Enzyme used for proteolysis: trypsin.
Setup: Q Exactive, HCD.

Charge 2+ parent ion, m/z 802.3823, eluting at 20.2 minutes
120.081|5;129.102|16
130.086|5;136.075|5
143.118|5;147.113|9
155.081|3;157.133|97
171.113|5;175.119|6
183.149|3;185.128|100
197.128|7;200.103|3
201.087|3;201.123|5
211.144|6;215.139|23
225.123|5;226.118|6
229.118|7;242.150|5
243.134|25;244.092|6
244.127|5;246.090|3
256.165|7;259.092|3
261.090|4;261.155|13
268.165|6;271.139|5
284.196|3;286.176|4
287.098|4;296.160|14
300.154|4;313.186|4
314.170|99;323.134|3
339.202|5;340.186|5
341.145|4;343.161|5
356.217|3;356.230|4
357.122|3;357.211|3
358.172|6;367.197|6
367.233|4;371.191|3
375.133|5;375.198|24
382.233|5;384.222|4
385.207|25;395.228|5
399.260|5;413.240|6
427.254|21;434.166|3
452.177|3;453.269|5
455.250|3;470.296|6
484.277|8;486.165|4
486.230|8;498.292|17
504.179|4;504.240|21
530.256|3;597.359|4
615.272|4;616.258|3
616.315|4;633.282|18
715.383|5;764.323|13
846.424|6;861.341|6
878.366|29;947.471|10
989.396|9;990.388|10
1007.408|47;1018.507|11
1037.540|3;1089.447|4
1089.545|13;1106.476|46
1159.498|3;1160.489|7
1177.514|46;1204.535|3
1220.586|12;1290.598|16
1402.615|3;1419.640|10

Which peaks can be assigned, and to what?
y1 147.11 | y2 261.16 | y3 375.20 | y4 504.24 | y5 633.28 | y6 764.32 | y7 878.37 | y8 1007.41 | y9 1106.48 | y10 1177.51 | y11 1290.60 | y12 1419.64 | b2 185.13 | b3 314.17 | b4 427.25 | b5 498.29 | b6 597.36 | y1-H2O 129.10 | y1-NH3 130.09 | y2-NH3 244.13 | y3-NH3 358.17 | y4-H2O 486.23 | y5-H2O 615.27 | y5-NH3 616.26 | y7-NH3 861.34 | y8-H2O 989.40 | y8-NH3 990.39 | y9-NH3 1089.45 | y10-H2O 1159.50 | y10-NH3 1160.49 | y12-NH3 1402.62 | b3-H2O 296.16 | a2 157.13 | a3 286.18 | a4 399.26 | a5 470.30 | int. AV-CO 143.12 | int. AV 171.11 | int. VE-CO 201.12 | int. IE-CO 215.14 | int. IE-H2O 225.12 | int. VE 229.12 | int. IE 243.13 | int. EN 244.09 | int. NM 246.09 | int. EE 259.09 | int. ME 261.09 | int. LAV 284.20 | int. AVE 300.15 | int. VEN 343.16 | int. IEL 356.22 | int. ENM-H2O 357.12 | int. ENM 375.13 | int. ELAV 413.24 | int. ENME 504.18

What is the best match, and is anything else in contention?
AIELAVENMEENNK - 0.99

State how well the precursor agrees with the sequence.
The expected m/z is 802.3852, making the error -3.7 ppm.

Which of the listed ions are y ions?
y1, y2, y3, y4, y5, y6, y7, y8, y9, y10, y11 and y12.

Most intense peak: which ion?
m/z 185.128 is identified as b2, representing the first 2 residues (AI), charge 1+.

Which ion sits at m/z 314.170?
At m/z 314.170: b3, corresponding to the first 3 residues (AIE), charge 1+.